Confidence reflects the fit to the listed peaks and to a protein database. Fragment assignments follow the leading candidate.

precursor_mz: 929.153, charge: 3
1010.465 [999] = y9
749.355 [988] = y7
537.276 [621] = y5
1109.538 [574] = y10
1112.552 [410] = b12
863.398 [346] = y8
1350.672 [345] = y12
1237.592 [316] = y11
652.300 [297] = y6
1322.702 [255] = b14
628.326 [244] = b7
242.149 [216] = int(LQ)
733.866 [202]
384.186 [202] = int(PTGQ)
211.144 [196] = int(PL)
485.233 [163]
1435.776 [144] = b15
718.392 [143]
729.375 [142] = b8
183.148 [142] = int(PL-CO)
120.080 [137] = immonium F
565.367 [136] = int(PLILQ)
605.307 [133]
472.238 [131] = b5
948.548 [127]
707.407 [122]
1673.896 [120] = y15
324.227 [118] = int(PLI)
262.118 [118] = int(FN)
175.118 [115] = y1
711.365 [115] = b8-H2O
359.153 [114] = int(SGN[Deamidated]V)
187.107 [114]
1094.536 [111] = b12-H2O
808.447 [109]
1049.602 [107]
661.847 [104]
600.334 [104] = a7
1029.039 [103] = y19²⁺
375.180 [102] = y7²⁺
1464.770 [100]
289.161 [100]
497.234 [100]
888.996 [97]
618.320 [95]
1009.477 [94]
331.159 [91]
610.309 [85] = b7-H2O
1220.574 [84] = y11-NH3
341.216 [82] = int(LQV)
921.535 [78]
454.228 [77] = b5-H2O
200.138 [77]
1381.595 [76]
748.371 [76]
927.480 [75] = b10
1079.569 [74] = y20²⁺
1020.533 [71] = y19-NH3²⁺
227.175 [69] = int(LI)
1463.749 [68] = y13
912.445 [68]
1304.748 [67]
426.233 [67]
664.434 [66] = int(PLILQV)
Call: ISGN[Deamidated]VGVTPTGQPLILQVFNPN[Deamidated]GAAYR, 0.90
PTMs: deamidation on N4 and deamidation on N22 | Molecular formula: C125H197N33O39 | Calculated monoisotopic mass: 2784.4446 Da | Share of listed intensity explained: 78% | Cleavages seen: 15 of 26 | Protein's organism: Nitrososphaera viennensis | Order not fixed by the main ion series: I1-V5, G6-V7, P9-T10, G11-Q12, P13-L14, G23-Y26

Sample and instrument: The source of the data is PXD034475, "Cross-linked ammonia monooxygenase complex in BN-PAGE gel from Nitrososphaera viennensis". The sample originates from Nitrososphaera viennensis EN76. The sample: strain: EN76; material: membrane protein complex (ammonia monooxygenase band); treatment: DSSO cross-linking; medium: freshwater medium with ammonium chloride and pyruvate, continuous culture; extract: DDM membrane extract, BN-PAGE band 7. Proteins were digested with trypsin. How were the spectra acquired? On Q Exactive HF, using HCD.